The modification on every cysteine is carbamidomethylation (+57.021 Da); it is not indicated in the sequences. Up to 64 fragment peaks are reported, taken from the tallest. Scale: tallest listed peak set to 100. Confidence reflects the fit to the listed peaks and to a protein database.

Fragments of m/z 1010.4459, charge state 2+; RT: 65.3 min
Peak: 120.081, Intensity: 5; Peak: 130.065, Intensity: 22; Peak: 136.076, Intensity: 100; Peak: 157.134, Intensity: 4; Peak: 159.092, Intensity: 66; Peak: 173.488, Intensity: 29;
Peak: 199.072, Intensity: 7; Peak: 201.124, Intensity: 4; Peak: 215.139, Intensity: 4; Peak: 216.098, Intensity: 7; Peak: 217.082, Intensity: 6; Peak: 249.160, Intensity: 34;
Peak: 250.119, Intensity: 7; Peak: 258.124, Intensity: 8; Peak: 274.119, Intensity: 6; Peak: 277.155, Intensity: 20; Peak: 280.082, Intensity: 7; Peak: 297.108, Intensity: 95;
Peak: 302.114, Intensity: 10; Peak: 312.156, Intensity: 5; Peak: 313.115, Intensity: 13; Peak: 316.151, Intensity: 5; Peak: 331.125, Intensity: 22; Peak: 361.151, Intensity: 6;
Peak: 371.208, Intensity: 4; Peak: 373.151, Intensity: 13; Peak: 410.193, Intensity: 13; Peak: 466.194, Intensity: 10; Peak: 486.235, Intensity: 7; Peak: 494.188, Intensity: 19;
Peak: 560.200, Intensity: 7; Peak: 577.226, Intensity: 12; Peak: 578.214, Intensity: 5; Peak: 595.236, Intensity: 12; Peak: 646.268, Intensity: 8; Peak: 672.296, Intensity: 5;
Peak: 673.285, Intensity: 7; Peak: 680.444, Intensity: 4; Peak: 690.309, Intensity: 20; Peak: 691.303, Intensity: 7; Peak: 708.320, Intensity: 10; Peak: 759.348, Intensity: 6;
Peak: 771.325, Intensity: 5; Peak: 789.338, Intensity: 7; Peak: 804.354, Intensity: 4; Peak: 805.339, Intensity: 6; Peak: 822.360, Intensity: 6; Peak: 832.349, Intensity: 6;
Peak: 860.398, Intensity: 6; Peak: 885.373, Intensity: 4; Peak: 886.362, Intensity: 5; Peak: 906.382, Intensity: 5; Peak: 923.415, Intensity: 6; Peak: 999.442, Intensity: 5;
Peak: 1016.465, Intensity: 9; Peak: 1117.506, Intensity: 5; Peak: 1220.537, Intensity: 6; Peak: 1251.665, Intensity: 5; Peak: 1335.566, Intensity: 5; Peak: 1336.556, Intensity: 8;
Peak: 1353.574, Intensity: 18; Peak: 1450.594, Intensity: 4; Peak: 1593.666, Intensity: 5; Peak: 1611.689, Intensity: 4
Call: DTNYTLNTDSLDWALYD - 0.99
Modifications: none; Chemical formula: C89H126N20O34; Theoretical neutral mass: 2018.8745 Da; Precursor mass error: +1.3 ppm; Cleavages seen: 10 of 16; Source protein: Complement component 1 Q subcomponent-binding protein, mitochondrial (C1QBP, Q07021); Location: 221-237; Protein's organism: Homo sapiens
Peak labels: 136.08 (imm. Y), 297.11 (y2), 159.09 (imm. W), 249.16 (int LY-CO), 331.13 (b3), 690.31 (b6-H2O), 277.16 (int LY), 494.19 (b4), 1353.57 (b12), 373.15 (int DWA), 313.12 (b3-H2O), 410.19 (y3), 595.24 (b5), 577.23 (b5-H2O), 708.32 (b6), 302.11 (int DW), 466.19 (a4), 258.12 (int WA), 1336.56 (b12-NH3), 216.10 (int TN), 486.24 (int LDWA), 199.07 (b2-H2O), 822.36 (b7), 805.34 (b7-NH3), 1220.54 (b11-H2O), 923.42 (b8), 217.08 (b2), 274.12 (int DW-CO), 1593.67 (b14-NH3), 1335.57 (b12-H2O), 578.21 (b5-NH3), 316.15 (int DSL), 906.38 (b8-NH3), 201.12 (int SL), 371.21 (int WAL), 215.14 (int TL), 804.35 (b7-H2O)

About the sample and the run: Organism(s): Homo sapiens. Sample details: strain: SH-SY5Y; material: conditioned culture medium (secretome); genotype: wild type; medium: serum-free RPMI. Cleavage enzyme: trypsin. Data were collected with HCD fragmentation on Orbitrap Fusion.